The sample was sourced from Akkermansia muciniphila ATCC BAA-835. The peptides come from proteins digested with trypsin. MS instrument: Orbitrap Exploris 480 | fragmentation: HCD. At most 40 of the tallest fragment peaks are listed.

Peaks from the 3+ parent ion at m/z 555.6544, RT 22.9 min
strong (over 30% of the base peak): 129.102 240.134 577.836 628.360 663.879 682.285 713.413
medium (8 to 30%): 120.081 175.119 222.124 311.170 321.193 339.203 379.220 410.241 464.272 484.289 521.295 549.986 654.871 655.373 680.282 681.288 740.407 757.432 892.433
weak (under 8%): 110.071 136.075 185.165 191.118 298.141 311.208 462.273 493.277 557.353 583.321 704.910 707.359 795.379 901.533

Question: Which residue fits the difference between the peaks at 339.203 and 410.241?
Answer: The spacing comes out at 71.038. That corresponds to alanine (A), residue mass 71.037.

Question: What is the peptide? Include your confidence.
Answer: {"(-17.03)-QKVATLNGIPVETRR": "almost certain"}

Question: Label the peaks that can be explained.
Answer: 663.88: y12++; 628.36: y11++; 713.41: y13++; 240.13: b2; 577.84: y10++; 521.30: y9++; 339.20: b3; 757.43: y6; 379.22: y6++; 740.41: y6-NH3; 321.19: b3-H2O; 175.12: y1; 410.24: b4; 222.12: b2-H2O; 464.27: y8++; 655.37: y12-H2O++ M+1; 654.87: y12-H2O++; 493.28: b5-H2O; 311.21: a3; 583.32: internal PVETR

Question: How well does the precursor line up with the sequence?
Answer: Since the calculated m/z is 555.6529, the error works out to +2.7 ppm.

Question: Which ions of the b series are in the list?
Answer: b2, b3 and b4.

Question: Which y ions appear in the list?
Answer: y1, y6, y8, y9, y10, y11, y12 and y13.